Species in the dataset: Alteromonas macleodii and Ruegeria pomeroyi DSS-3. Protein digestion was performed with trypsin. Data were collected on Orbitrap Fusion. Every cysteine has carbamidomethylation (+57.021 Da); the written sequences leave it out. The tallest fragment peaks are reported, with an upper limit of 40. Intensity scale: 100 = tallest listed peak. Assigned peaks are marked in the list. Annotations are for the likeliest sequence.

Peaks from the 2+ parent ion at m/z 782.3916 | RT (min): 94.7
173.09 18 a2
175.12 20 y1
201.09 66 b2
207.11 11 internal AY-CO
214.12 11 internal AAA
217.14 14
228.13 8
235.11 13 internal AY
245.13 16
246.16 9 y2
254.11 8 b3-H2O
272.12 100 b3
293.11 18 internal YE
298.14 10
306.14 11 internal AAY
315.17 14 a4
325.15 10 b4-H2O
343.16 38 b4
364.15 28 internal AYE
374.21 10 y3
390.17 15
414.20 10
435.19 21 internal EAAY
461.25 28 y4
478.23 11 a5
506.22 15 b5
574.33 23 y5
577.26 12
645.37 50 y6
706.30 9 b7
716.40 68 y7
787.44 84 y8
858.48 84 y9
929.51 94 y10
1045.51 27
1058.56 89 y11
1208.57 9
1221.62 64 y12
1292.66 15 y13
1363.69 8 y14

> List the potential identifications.
AEAAYEAAAAALSQAR
Confidence: confident, 99%

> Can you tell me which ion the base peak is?
The ion at m/z 272.12 is b3, corresponding to the first 3 residues (AEA), charge 1+.